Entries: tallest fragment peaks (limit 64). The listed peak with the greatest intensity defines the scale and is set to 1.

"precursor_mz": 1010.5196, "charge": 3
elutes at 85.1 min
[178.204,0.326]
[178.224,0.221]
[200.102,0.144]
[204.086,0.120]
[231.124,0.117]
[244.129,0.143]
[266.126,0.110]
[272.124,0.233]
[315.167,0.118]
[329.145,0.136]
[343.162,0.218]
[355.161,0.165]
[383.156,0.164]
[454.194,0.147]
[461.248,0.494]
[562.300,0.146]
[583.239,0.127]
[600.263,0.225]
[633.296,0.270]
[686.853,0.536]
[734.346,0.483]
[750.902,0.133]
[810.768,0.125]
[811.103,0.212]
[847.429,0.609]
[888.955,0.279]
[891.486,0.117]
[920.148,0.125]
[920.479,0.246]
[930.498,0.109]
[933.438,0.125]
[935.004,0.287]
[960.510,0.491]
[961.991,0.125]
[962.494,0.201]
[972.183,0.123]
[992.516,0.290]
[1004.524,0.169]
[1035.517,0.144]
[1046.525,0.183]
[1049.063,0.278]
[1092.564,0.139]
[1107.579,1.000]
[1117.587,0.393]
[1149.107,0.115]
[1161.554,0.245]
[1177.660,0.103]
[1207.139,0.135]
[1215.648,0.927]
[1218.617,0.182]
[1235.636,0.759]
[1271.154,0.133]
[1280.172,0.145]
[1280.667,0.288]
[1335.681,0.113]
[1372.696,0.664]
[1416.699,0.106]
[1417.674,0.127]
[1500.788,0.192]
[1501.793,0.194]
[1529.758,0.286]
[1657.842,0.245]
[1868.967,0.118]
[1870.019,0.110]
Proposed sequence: N[Deamidated]GVAQEPVHLDSPAIKHQFLLTGDTQGR [high, 95%]
Modifications: deamidation on N1
Molecular formula: C132H209N39O43
Monoisotopic mass: 3028.5366 Da
Backbone bonds with an ion: 20 of 27
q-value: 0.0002
Neutral mass: 3028.537 Da
Residues the ladder does not order: G2-V3, P7-V8, P13-I15, G23-D24, Q26-R28
Peak labels: 1107.579 is y10, 1215.648 is y22++, 1235.636 is y11, 1372.696 is y12, 847.429 is y8, 686.853 is y12++, 461.248 is y4, 960.510 is y9, 734.346 is y7, 1117.587 is y20++, 992.516 is y18++, 1280.667 is y23++ isotope, 935.004 is y17++, 1529.758 is b15, 888.955 is b17-H2O++, 1049.063 is y19++, 633.296 is y6, 920.479 is y25+++ isotope, 1657.842 is b16, 1161.554 is b11, 272.124 is b3, 600.263 is b6, 343.162 is b4, 962.494 is b18++ isotope, 1501.793 is y13 isotope, 1500.788 is y13, 1046.525 is b10, 1218.617 is y11-NH3, 1004.524 is precursor-H2O+++, 355.161 is internal QEP, 454.194 is b5-NH3, 562.300 is internal PVHLD, 1280.172 is y23++, 200.102 is internal AQ, 1035.517 is b19++, 244.129 is a3, 329.145 is internal AQE, 1207.139 is y22-NH3++, 1271.154 is y23-H2O++, 750.902 is y13++, 583.239 is b6-NH3, 961.991 is b18++, 933.438 is b9, 920.148 is y25+++, 972.183 is y27+++, 315.167 is a4, 231.124 is y4++, 891.486 is y16++, 1335.681 is b25++, 266.126 is internal HQ

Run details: Sample origin: Macaca mulatta. Sample conditions: material: depleted plasma; health: cortical injury of primary motor cortex; time: 14 days after injury (before second infusion). Enzyme: trypsin. Fragment spectra were generated by HCD and measured on Orbitrap Fusion Lumos.